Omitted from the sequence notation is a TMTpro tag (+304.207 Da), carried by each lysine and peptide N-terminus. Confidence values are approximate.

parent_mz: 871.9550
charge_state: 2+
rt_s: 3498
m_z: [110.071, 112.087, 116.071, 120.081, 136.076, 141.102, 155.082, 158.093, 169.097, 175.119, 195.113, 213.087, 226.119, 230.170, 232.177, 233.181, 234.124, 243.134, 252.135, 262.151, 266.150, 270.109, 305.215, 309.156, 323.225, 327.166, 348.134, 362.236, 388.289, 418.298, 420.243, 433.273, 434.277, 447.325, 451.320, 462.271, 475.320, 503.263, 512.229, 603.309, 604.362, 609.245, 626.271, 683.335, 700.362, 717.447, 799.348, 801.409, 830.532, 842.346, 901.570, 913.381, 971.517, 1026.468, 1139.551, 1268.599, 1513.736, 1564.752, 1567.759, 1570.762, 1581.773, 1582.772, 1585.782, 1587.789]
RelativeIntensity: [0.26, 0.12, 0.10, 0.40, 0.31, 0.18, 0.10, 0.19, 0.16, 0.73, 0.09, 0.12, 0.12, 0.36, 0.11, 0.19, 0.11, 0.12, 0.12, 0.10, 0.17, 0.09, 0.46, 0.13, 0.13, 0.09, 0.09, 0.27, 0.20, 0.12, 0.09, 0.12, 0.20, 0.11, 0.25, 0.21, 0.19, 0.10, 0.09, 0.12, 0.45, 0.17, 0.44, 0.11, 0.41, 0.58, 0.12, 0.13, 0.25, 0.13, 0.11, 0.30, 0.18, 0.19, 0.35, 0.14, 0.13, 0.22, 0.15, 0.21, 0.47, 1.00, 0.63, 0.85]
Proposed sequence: GLELIASENFCSR, 0.99
Modifications: only the fixed ones; Chemical formula: C69[13C]7H124N18[15N]2O24S; Mass error: -2.2 ppm; Matched intensity: 39%; Bond coverage: 10 of 12; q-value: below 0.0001; Protein's organism: Homo sapiens; Neutral mass: 1741.895 Da; Residues the ladder does not order: S7-E8, F10-C11
Fragment assignments: 175.119 y1 +R | 262.151 y2 +S | 512.229 y4 +FC | 626.271 y5 +N | 842.346 y7 +SE | 913.381 y8 +A | 1026.468 y9 +I | 1139.551 y10 +L | 1268.599 y11 +E | 362.236 b1 +G | 475.320 b2 +L | 604.362 b3 +E | 717.447 b4 +L | 830.532 b5 +I | 901.570 b6 +A | 158.093 y1-NH3 | 348.134 y3-NH3 | 609.245 y5-NH3 | 447.325 a2 | 112.087 immonium R-NH3 | 120.081 immonium F | 305.215 whole tag

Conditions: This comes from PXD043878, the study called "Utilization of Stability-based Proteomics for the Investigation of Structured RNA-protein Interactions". Sample species: Homo sapiens. Conditions of this sample: strain: LNCaP; material: nuclear lysate. Proteins were proteolysed with trypsin. Mass spectrometer Orbitrap Exploris 480, fragmentation HCD.